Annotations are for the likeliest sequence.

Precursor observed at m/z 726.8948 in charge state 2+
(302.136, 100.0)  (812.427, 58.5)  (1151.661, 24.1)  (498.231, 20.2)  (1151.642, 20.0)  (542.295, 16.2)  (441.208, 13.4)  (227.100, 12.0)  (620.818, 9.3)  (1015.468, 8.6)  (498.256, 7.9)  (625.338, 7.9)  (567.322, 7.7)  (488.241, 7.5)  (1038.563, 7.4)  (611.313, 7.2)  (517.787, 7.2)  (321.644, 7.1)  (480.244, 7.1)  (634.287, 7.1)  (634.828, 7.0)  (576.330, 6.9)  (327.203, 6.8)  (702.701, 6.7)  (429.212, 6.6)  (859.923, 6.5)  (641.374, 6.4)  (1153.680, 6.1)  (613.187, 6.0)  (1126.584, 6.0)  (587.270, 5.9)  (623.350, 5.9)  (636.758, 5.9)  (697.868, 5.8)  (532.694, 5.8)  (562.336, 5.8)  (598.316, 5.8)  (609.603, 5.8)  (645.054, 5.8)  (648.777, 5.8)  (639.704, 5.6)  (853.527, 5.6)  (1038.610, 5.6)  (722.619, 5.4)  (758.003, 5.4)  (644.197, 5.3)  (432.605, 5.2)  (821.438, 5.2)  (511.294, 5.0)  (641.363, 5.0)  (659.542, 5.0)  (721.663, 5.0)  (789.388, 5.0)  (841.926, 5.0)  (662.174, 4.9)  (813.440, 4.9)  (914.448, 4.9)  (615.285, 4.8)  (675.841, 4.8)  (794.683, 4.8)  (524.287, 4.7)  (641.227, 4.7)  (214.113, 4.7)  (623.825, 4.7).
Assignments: 302.136 is y3+ | 327.203 is b3+ | 488.241 is y5+ | 517.787 is b10-H2O++ | 524.287 is b5-H2O+ | 542.295 is b5+ | 567.322 is b11-H2O++ | 576.330 is b11++ | 620.818 is y12++ | 623.350 is b6-H2O+ | 641.363 is b6+ | 812.427 is y8+ | 1126.584 is y11+ | 1151.661 is b11+
Putative peptide: IVNTNVPRASVPEG [90%]
Error: +1.2 ppm
Cleavages seen: 6 of 13
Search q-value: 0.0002
Measured neutral mass: 1451.775 Da
Order not shown by the fragments: I1-V2, T4-N5, P7-A9, S10-V11, P12-G14
Probably mixed in: GKDQNDWIGPPNN/2 at m/z 727.84, with 429.212 is b4+ | 441.208 is y4+ | 498.231 is y5+ | 611.313 is y6+

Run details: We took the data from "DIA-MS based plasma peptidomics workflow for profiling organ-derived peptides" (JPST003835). The sample was obtained from Mus musculus. Protease: none. Spectrometer: timsTOF HT.